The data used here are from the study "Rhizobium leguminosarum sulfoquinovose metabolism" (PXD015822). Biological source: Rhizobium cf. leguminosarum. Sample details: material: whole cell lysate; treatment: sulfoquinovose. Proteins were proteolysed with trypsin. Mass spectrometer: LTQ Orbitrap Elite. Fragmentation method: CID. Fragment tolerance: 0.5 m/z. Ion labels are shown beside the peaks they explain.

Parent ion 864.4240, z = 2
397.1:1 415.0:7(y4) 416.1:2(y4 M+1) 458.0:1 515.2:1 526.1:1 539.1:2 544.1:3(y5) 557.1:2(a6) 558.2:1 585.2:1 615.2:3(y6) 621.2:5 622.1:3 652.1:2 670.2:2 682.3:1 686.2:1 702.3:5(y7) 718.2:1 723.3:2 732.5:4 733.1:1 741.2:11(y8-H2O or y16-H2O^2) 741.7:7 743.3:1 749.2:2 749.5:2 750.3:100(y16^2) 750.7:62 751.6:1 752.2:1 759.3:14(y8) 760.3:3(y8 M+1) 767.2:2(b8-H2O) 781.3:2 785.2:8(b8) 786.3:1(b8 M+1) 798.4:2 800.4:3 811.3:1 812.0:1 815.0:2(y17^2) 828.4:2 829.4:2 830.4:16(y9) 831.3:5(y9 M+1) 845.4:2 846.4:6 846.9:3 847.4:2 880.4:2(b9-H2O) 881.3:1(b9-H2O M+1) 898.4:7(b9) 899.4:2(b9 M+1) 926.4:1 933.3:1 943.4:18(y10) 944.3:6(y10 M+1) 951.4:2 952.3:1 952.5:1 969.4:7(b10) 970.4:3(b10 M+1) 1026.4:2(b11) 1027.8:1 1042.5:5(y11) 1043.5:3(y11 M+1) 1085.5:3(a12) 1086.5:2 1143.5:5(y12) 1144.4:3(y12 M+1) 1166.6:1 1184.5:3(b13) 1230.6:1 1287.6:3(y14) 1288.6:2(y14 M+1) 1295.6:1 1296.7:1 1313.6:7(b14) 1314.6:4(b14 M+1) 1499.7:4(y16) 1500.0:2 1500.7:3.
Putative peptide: VEPDGSTVIAGSAEPNGK (0.99)
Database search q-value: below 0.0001 | Neutral mass: 1726.833 Da | Stretches of unproven order: P3-D4, G5-S6, P15-K18